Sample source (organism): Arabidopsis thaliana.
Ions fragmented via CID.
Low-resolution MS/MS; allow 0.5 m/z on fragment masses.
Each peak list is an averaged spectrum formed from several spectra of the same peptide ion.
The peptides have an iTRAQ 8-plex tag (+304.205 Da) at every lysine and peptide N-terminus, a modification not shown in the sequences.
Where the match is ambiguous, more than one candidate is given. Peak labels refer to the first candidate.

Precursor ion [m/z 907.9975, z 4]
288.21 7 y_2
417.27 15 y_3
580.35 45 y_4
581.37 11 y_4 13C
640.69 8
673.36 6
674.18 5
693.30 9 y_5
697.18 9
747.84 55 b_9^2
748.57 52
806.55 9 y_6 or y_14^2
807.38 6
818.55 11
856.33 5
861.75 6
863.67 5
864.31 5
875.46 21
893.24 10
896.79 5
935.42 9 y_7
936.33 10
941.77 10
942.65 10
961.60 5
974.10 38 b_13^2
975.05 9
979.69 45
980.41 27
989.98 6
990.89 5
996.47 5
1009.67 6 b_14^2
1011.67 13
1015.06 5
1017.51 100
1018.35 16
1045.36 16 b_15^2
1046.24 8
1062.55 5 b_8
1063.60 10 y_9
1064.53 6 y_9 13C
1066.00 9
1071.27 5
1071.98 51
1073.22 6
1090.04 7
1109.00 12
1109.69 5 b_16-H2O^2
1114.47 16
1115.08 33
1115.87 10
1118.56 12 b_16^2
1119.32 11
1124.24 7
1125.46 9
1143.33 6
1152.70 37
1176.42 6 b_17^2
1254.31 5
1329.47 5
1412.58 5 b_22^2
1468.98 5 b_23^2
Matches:
* DSLVQSGAKPELIAAFDTNGAELLYEIR, 99%
Modified residues: only the fixed ones | Molecular formula: C148[13C]14H262N40[15N]2O51 | Calculated monoisotopic mass: 3627.9610 Da | Explained intensity: 30% | Bond coverage: 14 of 27 | Source protein: Rubisco accumulation factor 1.1, chloroplastic (RAF1.1, Q9LKR8) | Position in protein: 130-157 | Residues the ladder does not order: D1-A8, P10-I13, T18-N19, G20-A21, I27-R28